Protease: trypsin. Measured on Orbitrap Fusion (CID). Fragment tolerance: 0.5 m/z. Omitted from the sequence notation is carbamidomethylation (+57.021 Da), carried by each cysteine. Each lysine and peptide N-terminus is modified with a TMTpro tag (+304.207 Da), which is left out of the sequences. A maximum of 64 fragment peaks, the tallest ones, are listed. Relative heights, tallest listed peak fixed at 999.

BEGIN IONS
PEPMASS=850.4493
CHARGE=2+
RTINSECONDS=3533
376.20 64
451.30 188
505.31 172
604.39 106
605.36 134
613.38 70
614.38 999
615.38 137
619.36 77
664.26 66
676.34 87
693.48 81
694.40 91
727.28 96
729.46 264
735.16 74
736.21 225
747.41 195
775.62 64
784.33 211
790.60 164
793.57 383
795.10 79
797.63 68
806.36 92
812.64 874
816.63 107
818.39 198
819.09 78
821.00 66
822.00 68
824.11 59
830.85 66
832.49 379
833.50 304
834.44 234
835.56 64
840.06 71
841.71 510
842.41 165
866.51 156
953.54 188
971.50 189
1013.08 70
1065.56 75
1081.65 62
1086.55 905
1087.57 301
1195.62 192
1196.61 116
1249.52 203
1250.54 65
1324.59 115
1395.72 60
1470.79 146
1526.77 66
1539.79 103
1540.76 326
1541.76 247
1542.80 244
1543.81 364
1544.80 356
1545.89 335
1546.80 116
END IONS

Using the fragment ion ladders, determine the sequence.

A precursor at m/z 850.4493 with charge 2+ means a neutral mass of 1698.884 Da.

Reading from the C-terminal end, the y series starts at water plus a proton (19.018):
y1 451.30: +432.28 = K(+304.21)
y2 614.38: +163.08 = Y
y3 729.46: +115.08 = D
y4 866.51: +137.05 = H
y5 953.54: +87.03 = S
y6 1081.65: +128.11 = Q
y7 1195.62: +113.97 = N
y8 1324.59: +128.97 = E
End of the y ladder to MH+: 375.30 = A with the terminal +304.21

The b ions, taken from the N-terminus, build up from a proton (1.007):
b1 376.20: +375.19 = A with the terminal +304.21
b2 505.31: +129.11 = E
b3 619.36: +114.05 = N
b4 747.41: +128.05 = Q
b6 971.50: +224.09 = a mass that would fit H + S
b7 1086.55: +115.05 = D
b8 1249.52: +162.97 = Y
What is left from the last b ion to MH+ less water: 432.36 = K(+304.21)

The match is the peptide AENQSHDYK. Its calculated mass is 1698.882 Da.

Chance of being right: 0.99
Peak annotations:
* 376.20 = b1+
* 451.30 = y1+
* 505.31 = b2+
* 614.38 = y2+
* 615.38 = y2+ iso1
* 619.36 = b3+
* 729.46 = y3+
* 747.41 = b4+
* 841.71 = parent-H2O++
* 842.41 = parent-NH3++
* 866.51 = y4+
* 953.54 = y5+
* 971.50 = b6+
* 1081.65 = y6+
* 1086.55 = b7+
* 1087.57 = b7+ iso1
* 1195.62 = y7+
* 1196.61 = y7+ iso1
* 1249.52 = b8+
* 1250.54 = b8+ iso1
* 1324.59 = y8+